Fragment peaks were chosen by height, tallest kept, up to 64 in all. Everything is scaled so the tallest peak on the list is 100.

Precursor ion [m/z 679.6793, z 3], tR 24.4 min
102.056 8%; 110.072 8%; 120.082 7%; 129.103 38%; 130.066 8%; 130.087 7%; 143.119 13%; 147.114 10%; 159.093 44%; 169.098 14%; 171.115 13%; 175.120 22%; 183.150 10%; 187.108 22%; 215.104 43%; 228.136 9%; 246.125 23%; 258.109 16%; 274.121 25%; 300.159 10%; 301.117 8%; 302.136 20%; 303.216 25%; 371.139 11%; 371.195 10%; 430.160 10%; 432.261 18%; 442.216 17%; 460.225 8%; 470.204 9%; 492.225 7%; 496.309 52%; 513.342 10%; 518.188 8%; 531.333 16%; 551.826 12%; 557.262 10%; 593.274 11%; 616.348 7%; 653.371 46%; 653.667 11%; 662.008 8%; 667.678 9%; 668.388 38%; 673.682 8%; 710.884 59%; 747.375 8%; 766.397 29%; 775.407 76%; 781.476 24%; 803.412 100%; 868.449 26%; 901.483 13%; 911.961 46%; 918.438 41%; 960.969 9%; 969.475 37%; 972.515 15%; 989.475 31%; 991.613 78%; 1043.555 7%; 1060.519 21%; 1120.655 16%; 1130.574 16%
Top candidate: VDSWEDGQEPILHVEKR - 0.99
Modified residues: none
Formula: C89H137N25O30
Monoisotopic mass: 2035.9963 Da
Matched intensity: 64%
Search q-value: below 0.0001
Protein match: Acyl-CoA dehydrogenase (C3Y92_01775, A0A4P6HGH3)
Location: 170-186
Measured neutral mass: 2036.016 Da
What each peak is: 102.056 Imm-E; 110.072 Imm-H; 159.093 Imm-W; 175.120 y1; 187.108 a2; 215.104 b2; 246.125 SW-28 internal; 258.109 QE internal; 274.121 SW internal; 301.117 DGQ internal; 302.136 b3; 303.216 y2; 430.160 EDGQ internal; 432.261 y3; 470.204 b4-18; 496.309 y8(2+); 518.188 DSWE internal; 531.333 y4; 551.826 y9-18(2+); 616.348 y10-17(2+); 653.371 y11(2+); 668.388 y5; 673.682 parent-18(3+); 710.884 y12(2+); 766.397 y13-18(2+); 775.407 y13(2+); 781.476 y6; 868.449 y14(2+); 911.961 y15(2+); 960.969 y16-17(2+); 969.475 y16(2+); 991.613 y8; 1120.655 y9
Likely co-fragmented peptide: LGEAADPITGEMR (2+), giving 171.115 b2; 300.159 b3; 371.195 b4; 492.225 y4; 557.262 b6; 593.274 y5; 803.412 y7; 918.438 y8; 989.475 y9; 1060.519 y10

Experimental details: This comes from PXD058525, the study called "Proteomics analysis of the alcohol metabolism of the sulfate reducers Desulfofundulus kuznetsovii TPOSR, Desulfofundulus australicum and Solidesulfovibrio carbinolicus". Sample details: material: cells; genotype: wild type; treatment: electron donor: methanol; dose: 20 mM; medium: sulfate basal medium with cobalt and vitamin B12; time: mid-exponential phase. The peptides result from digestion with trypsin. Peptides were fragmented with HCD and the spectra were recorded on Orbitrap Exploris 480.